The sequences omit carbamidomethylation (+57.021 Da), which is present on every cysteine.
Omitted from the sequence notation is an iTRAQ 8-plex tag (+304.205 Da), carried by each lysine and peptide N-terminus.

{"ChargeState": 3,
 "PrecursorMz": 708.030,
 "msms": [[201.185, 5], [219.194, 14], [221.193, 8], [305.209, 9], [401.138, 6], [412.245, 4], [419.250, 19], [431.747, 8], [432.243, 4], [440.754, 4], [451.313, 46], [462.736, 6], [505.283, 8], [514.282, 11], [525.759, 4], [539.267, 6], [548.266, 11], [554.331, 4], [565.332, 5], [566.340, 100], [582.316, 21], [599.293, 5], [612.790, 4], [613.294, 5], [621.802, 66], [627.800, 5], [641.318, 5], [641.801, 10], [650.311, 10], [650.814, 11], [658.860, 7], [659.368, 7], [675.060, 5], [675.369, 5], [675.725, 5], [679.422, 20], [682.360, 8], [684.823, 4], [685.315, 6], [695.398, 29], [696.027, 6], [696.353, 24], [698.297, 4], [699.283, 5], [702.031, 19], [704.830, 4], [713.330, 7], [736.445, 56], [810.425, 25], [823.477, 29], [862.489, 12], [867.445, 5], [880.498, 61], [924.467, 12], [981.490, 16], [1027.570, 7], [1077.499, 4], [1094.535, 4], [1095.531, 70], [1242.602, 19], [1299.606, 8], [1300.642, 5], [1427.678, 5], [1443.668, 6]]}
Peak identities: y2 at 566.340 | b8 at 1095.531 | y6 at 880.498 | y4 at 736.445 | y1 at 451.313 | y5 at 823.477 | b3 at 695.398 | b4 at 810.425 | b2 at 582.316 | y3 at 679.422 | prec-H2O+++ at 702.031 | b9 at 1242.602 | b1 at 419.250 | b7 at 981.490 | b6 at 924.467 | y6-H2O at 862.489 | y7++ at 514.282 | tag ion at 305.209 | y6-H2O++ at 431.747 | y7-H2O++ at 505.283 | b10 at 1299.606 | y7 at 1027.570 | b12 at 1443.668 | b5 at 867.445 | y6++ at 440.754 | y5++ at 412.245 | y6-NH3++ at 432.243
Interpretation: NYIDGGGNFGSGLDK - 90%
Modified residues: only the fixed ones; Elemental formula: C79[13C]14H144N24[15N]2O30; Calculated mass: 2121.0952 Da; Explained intensity: 67%; Backbone bonds with an ion: 14 of 14; Residues whose order the peaks leave open: none

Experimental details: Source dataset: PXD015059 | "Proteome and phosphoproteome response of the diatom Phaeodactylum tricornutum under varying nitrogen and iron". This one is from Phaeodactylum tricornutum. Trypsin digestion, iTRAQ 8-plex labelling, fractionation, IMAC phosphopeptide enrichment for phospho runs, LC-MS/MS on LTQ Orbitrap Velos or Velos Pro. Conditions of this sample: material: cells. Proteins were subjected to digestion with trypsin. The spectra were recorded on LTQ Orbitrap Velos.